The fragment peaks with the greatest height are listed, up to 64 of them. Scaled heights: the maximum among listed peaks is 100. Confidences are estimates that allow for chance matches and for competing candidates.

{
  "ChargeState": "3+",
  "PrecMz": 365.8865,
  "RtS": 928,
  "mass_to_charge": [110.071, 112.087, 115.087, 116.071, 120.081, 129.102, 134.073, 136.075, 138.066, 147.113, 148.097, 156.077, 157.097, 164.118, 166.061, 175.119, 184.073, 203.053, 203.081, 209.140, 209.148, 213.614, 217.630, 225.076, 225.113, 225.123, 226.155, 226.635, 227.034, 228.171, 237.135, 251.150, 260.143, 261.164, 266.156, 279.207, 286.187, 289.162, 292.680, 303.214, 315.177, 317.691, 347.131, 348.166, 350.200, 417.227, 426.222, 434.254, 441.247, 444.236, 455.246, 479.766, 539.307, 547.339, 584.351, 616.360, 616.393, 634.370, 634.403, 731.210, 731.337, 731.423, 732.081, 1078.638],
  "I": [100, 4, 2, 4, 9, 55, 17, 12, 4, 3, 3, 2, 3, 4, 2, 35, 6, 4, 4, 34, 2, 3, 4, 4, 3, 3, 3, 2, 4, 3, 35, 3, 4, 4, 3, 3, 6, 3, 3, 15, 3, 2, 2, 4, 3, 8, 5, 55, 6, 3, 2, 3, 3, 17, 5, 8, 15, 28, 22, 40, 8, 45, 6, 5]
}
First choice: HVKPSIMKR
Est. probability: 99%
PTMs: none
Molecular formula: C48H86N16O11S
Calculated monoisotopic mass: 1094.6383 Da
Matched intensity: 57%
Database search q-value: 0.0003
From protein: Zinc finger and BTB domain-containing protein 2 (ZBTB2, Q8N680)
Residues: 238-246
Organism: Homo sapiens
Stretches of unproven order: H1-V2
Peak identities: immonium H 110.071 | y3 434.254 | y6 731.423 | y1 175.119 | b2 237.135 | a2 209.140 | y5 634.370 | y4 547.339 | y2 303.214 | y5-H2O 616.360 | y3-NH3 417.227 | y2-NH3 286.187 | y3²⁺ 217.630 | int MK 260.143 | immonium R-NH3 112.087 | int VK 228.171 | b5-H2O²⁺ 266.156 | int KP 226.155 | y5²⁺ 317.691

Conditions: The sample was prepared from Homo sapiens. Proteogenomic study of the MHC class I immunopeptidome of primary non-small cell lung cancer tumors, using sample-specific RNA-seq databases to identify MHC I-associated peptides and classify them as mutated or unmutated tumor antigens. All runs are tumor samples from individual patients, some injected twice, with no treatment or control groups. Recorded for this sample: material: lung tumor tissue; clinical group: non-small cell lung carcinoma; extract: MHC class I immunoprecipitation (W6/32), eluted peptides. Was there a digestion step? No, the peptides were measured without protease treatment. Analysis was carried out on orbitrap.